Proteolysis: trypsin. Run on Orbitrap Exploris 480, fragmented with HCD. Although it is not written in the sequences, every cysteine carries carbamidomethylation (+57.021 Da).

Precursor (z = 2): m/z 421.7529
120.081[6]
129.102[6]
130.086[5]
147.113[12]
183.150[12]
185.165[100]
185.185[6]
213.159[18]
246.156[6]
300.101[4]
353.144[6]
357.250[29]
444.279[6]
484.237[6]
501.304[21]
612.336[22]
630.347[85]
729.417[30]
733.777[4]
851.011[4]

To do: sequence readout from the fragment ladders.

A neutral mass of 841.491 Da follows from the precursor at m/z 421.7529 with charge 2+.

Beginning at water plus a proton (19.018), read the y ions from the C-terminus:
y1 147.113: +128.095 = K
y ion 444.279: +297.166 = a stretch of undetermined residues
y ion 501.304: +57.025 = G
y ion 630.347: +129.043 = E
y ion 729.417: +99.070 = V
End of the y ladder to MH+: 113.08 = L/I

Sequence with mass gaps: LVEG<297.166>K. Each L may be isoleucine.

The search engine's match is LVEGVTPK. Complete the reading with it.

VTP weighs 297.169, for the gap of 297.166.
The peptide's calculated mass is 841.491 Da.

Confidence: 0.99
Peaks accounted for: 129.102 y1-H2O, 130.086 y1-NH3, 147.113 y1, 185.165 a2, 213.159 b2, 444.279 y4, 501.304 y5, 612.336 y6-H2O, 630.347 y6, 729.417 y7